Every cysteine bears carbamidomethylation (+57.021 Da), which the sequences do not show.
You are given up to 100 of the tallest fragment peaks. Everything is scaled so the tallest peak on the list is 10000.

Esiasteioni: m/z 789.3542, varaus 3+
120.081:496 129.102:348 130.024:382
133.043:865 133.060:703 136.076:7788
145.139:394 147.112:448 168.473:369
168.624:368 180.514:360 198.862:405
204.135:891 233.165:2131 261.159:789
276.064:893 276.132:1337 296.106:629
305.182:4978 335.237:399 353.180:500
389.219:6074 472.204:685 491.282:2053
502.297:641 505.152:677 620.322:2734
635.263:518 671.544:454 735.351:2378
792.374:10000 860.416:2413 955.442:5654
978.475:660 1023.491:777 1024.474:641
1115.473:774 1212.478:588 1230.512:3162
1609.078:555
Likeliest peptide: LFQIQDDYIDCYGDESVTGK - almost certain
PTMs: only the fixed ones
Precursor mass error: -0.5 ppm
Intensity explained: 86%
Bonds covered: 15 of 19
Protein match: Farnesyl pyrophosphate synthase (LOC113504364, A0A7E5WP20)
Location: 270-289
Residues whose order the peaks leave open: L1-F2, Q5-D7, S16-V17
Annotation: y8 at 792.374; Y immonium at 136.076; b3 at 389.219; y9 at 955.442; y3 at 305.182; y11 at 1230.512; y6 at 620.322; b7 at 860.416; y7 at 735.351; a2 at 233.165; y5 at 491.282; internal DC at 276.064; y2 at 204.135; C(cam) immonium at 133.043; b2 at 261.159; b8 at 1023.491; y10 at 1115.473; internal IQDD at 472.204; b4 at 502.297; y11-H2O at 1212.478; F immonium at 120.081; y1 at 147.112; y1-H2O at 129.102

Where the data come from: The study covers Spodoptera frugiperda and Trichoplusia ni. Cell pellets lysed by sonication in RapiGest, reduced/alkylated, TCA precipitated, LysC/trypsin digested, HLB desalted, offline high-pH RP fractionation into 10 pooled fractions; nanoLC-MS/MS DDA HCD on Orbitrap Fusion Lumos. Conditions of this sample: strain: High Five; material: cells; extract: tryptic peptides, high pH reversed-phase prefractionated; method: MaxQuant Andromeda peak list, HCD FTMS. Proteins were cut into peptides with trypsin. Multiply charged fragments may be listed at their singly charged m/z, since the data were charge-deconvoluted.